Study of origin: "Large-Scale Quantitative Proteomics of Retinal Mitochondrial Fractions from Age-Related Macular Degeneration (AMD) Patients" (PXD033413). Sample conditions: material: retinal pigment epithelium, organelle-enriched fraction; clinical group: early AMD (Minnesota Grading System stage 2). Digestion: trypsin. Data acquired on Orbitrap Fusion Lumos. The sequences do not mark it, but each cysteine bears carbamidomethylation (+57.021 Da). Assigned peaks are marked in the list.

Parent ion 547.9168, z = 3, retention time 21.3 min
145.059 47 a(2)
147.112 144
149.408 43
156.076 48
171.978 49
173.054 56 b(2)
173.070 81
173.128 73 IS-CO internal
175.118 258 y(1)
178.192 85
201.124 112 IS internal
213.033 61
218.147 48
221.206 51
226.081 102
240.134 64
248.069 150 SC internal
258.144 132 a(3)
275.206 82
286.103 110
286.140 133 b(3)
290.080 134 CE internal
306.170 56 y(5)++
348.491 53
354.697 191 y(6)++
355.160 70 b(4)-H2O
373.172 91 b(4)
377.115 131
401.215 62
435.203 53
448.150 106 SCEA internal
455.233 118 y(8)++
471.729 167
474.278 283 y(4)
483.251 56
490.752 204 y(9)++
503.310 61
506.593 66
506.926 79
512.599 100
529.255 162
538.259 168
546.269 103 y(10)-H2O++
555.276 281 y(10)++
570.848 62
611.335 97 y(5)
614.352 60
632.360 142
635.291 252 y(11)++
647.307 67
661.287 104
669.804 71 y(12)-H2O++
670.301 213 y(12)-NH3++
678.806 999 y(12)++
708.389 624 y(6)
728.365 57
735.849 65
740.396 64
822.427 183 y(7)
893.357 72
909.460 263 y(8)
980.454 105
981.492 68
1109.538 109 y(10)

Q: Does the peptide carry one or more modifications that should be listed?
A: Modifications to report: none.

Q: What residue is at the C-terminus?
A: Arginine (R).

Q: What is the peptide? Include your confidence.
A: DGISCEASNPHGNKR
Probability: 0.99